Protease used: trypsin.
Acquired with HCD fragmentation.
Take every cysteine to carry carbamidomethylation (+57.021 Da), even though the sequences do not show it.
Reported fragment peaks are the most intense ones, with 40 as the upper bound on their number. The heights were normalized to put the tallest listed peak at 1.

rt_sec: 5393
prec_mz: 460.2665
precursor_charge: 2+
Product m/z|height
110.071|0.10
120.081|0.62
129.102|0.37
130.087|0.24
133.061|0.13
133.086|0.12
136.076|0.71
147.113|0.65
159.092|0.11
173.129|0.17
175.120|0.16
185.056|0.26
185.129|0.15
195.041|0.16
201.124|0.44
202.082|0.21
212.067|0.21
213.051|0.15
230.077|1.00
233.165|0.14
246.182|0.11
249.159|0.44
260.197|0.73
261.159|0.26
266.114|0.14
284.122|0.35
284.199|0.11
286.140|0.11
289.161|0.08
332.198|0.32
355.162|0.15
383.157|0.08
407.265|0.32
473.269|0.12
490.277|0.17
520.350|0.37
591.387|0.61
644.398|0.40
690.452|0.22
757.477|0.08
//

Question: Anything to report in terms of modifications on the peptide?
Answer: No, there is none to report.

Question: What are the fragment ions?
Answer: {"y1 +K": 147.113, "y2 +L": 260.197, "y3 +F": 407.265, "y4 +L": 520.350, "y5 +A": 591.387, "y6 +V": 690.452, "b2 +DN": 230.077, "y1-H2O": 129.102, "y1-NH3": 130.087, "b2-H2O": 212.067, "b2-NH3": 213.051, "b4-NH3": 383.157, "a2": 202.082, "int. AL": 185.129, "int. LF-CO": 233.165, "int. LF": 261.159, "int. VAL": 284.199, "int. ALF": 332.198, "immonium F": 120.081}

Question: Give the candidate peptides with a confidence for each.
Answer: DNVALFLK
ID confidence: 99%